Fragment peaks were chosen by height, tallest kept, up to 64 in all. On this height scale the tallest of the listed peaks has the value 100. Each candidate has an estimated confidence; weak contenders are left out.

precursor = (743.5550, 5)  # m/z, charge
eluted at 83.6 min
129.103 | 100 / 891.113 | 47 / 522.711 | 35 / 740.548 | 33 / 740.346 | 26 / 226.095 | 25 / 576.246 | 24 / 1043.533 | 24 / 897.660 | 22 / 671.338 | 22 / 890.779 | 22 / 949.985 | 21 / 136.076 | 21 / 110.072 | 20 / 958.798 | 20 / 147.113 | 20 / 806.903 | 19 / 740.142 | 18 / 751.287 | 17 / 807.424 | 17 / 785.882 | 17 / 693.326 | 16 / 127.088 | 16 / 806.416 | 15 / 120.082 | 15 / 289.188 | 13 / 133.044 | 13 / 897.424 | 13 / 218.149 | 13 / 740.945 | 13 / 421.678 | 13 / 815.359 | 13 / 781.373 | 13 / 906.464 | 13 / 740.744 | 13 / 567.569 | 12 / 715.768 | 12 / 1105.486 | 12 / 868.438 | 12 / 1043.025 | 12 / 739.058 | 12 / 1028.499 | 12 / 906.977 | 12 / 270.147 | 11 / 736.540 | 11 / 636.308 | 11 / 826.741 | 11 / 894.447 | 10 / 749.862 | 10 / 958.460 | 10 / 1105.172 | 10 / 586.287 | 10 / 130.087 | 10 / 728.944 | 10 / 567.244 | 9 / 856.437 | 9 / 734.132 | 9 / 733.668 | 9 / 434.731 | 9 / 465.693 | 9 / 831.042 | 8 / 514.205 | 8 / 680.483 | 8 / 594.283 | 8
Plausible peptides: unidentified

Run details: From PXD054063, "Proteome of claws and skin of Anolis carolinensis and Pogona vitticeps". Species in the dataset: Anolis carolinensis and Pogona vitticeps. Digestion: trypsin. Mass spectrometer Orbitrap Exploris 480, fragmentation HCD.